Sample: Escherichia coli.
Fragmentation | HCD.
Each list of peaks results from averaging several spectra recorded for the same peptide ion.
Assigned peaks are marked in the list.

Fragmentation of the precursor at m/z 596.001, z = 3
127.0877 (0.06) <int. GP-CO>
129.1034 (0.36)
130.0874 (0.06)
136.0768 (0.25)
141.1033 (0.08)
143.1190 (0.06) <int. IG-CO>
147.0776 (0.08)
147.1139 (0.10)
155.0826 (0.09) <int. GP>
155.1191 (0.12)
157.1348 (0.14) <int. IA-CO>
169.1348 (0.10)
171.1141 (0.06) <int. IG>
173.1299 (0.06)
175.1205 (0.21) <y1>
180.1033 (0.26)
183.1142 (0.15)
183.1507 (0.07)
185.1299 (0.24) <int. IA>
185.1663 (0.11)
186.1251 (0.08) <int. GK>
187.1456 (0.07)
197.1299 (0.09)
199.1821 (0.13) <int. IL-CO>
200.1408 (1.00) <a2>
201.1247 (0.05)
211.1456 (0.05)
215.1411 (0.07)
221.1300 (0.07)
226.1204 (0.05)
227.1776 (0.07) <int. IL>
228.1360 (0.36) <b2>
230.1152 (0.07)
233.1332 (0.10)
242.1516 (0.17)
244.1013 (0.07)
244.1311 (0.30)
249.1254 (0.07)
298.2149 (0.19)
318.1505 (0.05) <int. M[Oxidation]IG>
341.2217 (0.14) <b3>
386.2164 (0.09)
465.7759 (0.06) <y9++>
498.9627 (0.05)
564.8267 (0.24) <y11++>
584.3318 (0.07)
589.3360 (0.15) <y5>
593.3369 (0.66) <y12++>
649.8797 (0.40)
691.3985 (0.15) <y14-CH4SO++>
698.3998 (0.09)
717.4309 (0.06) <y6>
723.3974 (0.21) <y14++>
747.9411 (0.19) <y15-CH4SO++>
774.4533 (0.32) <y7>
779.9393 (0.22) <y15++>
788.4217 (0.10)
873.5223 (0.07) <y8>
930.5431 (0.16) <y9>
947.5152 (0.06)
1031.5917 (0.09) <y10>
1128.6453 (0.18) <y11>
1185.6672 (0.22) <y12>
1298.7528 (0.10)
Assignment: NILM[Oxidation]IGPTGVGKTEIAR
Assignment confidence: secure
Cleavages seen: 11 of 16; Source protein: ATP-dependent protease ATPase subunit HslU (hslU, P0A6H5); Protein's organism: Escherichia coli